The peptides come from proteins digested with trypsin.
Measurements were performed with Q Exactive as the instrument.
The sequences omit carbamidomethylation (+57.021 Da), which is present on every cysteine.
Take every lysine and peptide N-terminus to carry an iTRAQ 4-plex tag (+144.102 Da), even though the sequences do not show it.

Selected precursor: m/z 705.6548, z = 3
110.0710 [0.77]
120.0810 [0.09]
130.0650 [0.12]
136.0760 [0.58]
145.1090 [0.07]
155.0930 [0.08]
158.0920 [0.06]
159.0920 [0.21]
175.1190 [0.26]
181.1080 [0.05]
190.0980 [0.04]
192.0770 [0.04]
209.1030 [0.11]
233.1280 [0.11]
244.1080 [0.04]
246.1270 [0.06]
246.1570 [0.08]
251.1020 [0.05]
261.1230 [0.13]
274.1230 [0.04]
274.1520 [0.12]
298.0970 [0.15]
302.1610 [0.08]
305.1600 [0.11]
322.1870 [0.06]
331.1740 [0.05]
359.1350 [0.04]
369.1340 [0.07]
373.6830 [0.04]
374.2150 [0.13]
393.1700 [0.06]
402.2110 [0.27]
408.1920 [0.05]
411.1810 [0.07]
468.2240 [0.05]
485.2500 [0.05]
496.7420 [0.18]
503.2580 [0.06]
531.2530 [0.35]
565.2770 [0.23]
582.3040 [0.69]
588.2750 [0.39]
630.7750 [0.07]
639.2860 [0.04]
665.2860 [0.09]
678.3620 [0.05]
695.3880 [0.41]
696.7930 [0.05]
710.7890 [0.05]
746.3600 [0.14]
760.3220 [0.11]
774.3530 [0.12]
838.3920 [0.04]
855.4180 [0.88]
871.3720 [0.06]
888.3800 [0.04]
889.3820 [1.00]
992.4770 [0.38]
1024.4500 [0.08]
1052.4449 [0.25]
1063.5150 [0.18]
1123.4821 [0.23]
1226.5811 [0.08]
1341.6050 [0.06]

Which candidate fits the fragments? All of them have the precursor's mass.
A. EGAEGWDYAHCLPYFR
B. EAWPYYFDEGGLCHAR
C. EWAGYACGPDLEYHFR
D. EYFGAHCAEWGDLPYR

A.

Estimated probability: 99%
Annotation: 110.0710 Imm-H, 120.0810 Imm-F, 136.0760 Imm-Y, 145.1090 cleaved tag, 158.0920 y1-NH3+, 159.0920 Imm-W, 175.1190 y1+, 181.1080 int(AH-CO), 209.1030 int(AH), 233.1280 int(PY-CO), 244.1080 int(GW), 246.1270 int(CL-CO), 246.1570 a1+, 261.1230 int(PY), 274.1230 int(CL), 274.1520 b1+, 298.0970 int(HC), 305.1600 y2-NH3+, 322.1870 y2+, 331.1740 b2+, 359.1350 int(GWD), 369.1340 int(AHC), 374.2150 a3+, 402.2110 b3+, 408.1920 int(PYF), 411.1810 int(HCL), 468.2240 y3-NH3+, 485.2500 y3+, 496.7420 y7++, 503.2580 a4+, 531.2530 b4+, 565.2770 y4-NH3+, 582.3040 y4+, 588.2750 b5+, 630.7750 b10++, 678.3620 y5-NH3+, 695.3880 y5+, 710.7890 b11++, 746.3600 a6+, 774.3530 b6+, 838.3920 y6-NH3+, 855.4180 y6+, 871.3720 b7-H2O+, 888.3800 b14-H2O++, 889.3820 b7+, 992.4770 y7+, 1024.4500 a8+, 1052.4449 b8+, 1063.5150 y8+, 1123.4821 b9+, 1226.5811 y9+, 1341.6050 y10+